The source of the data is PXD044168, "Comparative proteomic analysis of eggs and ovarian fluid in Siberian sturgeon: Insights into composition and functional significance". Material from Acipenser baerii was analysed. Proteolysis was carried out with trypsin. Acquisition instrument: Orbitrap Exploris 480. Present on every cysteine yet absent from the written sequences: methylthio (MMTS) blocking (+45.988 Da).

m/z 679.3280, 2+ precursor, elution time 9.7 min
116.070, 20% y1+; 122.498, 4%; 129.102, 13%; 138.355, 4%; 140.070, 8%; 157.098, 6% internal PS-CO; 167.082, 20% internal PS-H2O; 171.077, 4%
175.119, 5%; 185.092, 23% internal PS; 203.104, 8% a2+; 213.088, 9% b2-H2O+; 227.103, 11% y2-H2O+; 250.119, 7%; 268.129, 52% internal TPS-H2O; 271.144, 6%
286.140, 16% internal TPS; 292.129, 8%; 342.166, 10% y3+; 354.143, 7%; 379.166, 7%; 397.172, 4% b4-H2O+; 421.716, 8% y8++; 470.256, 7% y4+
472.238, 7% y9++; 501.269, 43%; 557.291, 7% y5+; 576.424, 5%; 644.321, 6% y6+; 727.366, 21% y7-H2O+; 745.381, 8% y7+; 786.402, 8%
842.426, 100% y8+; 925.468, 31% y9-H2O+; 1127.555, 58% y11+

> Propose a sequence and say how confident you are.
ETPSTPTSSKPEP - 99%

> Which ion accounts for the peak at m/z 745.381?
At m/z 745.381: y7+, corresponding to the last 7 residues (TSSKPEP), charge 1+.

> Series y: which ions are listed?
y1, y3, y4, y5, y6, y7, y8, y9 and y11.

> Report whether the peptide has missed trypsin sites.
The peptide contains none.